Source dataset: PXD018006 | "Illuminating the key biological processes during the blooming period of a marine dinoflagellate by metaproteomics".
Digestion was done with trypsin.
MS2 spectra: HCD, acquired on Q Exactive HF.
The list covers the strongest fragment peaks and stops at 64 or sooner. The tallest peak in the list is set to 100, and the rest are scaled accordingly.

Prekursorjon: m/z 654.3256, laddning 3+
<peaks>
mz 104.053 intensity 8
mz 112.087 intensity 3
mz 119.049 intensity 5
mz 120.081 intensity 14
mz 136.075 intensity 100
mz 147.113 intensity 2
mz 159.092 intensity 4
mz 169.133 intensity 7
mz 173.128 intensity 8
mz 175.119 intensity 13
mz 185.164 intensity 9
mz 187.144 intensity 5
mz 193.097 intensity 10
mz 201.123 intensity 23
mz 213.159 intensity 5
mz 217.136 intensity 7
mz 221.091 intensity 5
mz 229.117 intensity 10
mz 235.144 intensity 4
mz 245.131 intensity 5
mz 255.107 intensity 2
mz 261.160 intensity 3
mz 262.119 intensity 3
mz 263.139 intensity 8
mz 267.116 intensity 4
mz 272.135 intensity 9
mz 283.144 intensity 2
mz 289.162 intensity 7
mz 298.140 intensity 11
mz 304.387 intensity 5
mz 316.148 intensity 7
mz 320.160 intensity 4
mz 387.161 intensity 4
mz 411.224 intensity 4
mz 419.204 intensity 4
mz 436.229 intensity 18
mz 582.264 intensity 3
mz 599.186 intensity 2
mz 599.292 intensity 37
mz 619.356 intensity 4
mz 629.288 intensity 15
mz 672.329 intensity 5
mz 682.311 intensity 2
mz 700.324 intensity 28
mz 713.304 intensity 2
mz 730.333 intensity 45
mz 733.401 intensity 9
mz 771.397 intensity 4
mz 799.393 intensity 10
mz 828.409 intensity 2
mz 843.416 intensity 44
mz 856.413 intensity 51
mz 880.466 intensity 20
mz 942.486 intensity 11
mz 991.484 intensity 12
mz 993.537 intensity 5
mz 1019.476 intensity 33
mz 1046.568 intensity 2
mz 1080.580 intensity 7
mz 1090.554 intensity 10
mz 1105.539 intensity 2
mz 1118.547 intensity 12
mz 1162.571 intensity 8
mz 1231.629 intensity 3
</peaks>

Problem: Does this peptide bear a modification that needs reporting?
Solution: No, nothing to report.

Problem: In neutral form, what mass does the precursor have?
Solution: Mass (neutral) 1959.955 Da, computed as (m/z − 1.00728) × 3.

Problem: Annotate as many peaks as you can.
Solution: 175.119 y1+ +R; 289.162 y2+ +N; 436.229 y3+ +F; 599.292 y4+ +Y; 730.333 y5+ +M; 843.416 y6+ +L; 942.486 y7+ +V; 1105.539 y8+ +Y; 1162.571 y9+ +G; 272.135 b2+ +RD; 387.161 b3+ +D; 629.288 b5+ +LE; 700.324 b6+ +A; 799.393 b7+ +V; 856.413 b8+ +G; 1019.476 b9+ +Y; 1118.547 b10+ +V; 1231.629 b11+ +L; 419.204 y3-NH3+; 582.264 y4-NH3+; 713.304 y5-NH3+; 255.107 b2-NH3+; 682.311 b6-H2O+; 672.329 a6+; 771.397 a7+; 991.484 a9+; 1090.554 a10+; 185.164 internal VL-CO; 193.097 internal GY-CO; 201.123 internal DL-CO; 213.159 internal VL; 217.136 internal LM-CO; 221.091 internal GY; 229.117 internal DL; 235.144 internal YV-CO; 245.131 internal LM; 262.119 internal FN; 263.139 internal YV; 320.160 internal VGY; 104.053 imm. M; 112.087 imm. R-NH3; 120.081 imm. F; 136.075 imm. Y

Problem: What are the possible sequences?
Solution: RDDLEAVGYVLMYFNR (confidence 99%)